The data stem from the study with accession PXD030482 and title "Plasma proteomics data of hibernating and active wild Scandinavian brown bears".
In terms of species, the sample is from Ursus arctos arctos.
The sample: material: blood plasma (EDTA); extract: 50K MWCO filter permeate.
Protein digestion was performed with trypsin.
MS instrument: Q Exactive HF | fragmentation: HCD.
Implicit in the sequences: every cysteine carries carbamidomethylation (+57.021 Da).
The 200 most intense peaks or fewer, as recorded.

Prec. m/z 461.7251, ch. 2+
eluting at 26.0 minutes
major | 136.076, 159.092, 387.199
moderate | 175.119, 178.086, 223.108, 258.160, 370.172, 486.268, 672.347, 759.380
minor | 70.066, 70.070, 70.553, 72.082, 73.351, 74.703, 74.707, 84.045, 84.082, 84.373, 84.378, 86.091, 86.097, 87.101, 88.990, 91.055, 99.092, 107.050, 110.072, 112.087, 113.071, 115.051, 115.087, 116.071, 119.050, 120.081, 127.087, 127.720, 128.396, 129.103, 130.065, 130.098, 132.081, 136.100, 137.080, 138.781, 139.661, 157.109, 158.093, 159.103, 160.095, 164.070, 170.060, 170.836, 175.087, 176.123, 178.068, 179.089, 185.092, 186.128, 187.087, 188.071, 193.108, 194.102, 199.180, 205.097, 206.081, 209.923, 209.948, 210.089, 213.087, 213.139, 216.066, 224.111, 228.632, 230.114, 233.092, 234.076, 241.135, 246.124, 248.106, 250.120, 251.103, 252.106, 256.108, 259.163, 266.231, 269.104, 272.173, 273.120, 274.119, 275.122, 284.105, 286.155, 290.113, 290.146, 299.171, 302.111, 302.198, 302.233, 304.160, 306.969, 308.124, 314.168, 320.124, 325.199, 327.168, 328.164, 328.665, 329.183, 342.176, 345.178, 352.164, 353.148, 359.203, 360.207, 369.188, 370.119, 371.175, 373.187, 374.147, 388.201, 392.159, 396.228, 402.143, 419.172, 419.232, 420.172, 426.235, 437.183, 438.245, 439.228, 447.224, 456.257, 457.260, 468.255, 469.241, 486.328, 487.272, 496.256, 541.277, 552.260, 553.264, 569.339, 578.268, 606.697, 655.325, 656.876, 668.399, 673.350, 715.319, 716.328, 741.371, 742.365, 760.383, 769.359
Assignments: 175.119 y1 +R, 290.146 y2 +D, 387.199 y3 +P, 486.268 y4 +V, 672.347 y5 +W, 759.380 y6 +S, 251.103 b2 +YS, 437.183 b3 +W, 157.109 y1-H2O, 158.093 y1-NH3, 273.120 y2-NH3, 369.188 y3-H2O, 370.172 y3-NH3, 468.255 y4-H2O, 469.241 y4-NH3, 655.325 y5-NH3, 328.164 y5-NH3(2+), 741.371 y6-H2O, 233.092 b2-H2O, 419.172 b3-H2O, 223.108 a2, 185.092 internal PD-CO, 213.087 internal PD, 246.124 internal SW-CO, 256.108 internal SW-H2O, 258.160 internal WV-CO, 274.119 internal SW, 286.155 internal WV, 373.187 internal SWV, 70.066 imm. P, 72.082 imm. V, 112.087 imm. R-NH3, 136.076 imm. Y, 159.092 imm. W, 137.080 imm. Y M+1, 160.095 imm. W M+1, 176.123 y1 M+1, 224.111 a2 M+1, 252.106 b2 M+1, 259.163 internal WV-CO M+1, 275.122 internal SW M+1, 328.665 y5-NH3(2+) M+1, 371.175 y3-NH3 M+1, 388.201 y3 M+1, 420.172 b3-H2O M+1, 487.272 y4 M+1, 673.350 y5 M+1, 760.383 y6 M+1
Plausible peptides:
1) YSWVPDR, confident, 99%
Mods: none
Elemental formula: C43H59N11O12
Calculated mass: 921.4345 Da
Error: +1.3 ppm
Share of listed intensity explained: 80%
Cleavages seen: 6 of 6
Protein match: Ig-like domain-containing protein (A0A452TSB7)
Position in protein: 80-86
Probably mixed in: HMPSVYVLPPSR (3+, m/z 461.58): 269.104 b2, 359.203 y3, 456.257 y4, 552.260 b5, 569.339 y5